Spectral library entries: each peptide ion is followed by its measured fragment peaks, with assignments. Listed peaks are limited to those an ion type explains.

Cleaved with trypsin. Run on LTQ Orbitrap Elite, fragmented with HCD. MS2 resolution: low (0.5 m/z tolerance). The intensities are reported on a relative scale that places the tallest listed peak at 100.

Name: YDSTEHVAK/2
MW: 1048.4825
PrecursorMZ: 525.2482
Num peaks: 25
110.1 7 imm. H
129.1 23 y1-H2O
147.1 27 y1
218.2 21 y2
251.1 54 a2
279.1 59 b2
317.2 11 y3
366.2 7 b3
386.4 33 y7^2
443.8 19 y8^2
454.3 24 y4
467.3 12 b4
516.5 53 p-H2O^2
583.4 19 y5
684.4 28 y6
685.4 7 y6+i
733.3 8 b6
753.5 7 y7-H2O
771.4 100 y7
772.4 34 y7+i
804.4 6 a7
868.5 10 y8-H2O
886.5 67 y8
887.4 22 y8+i
903.5 12 b8
Posterior probability: 0.99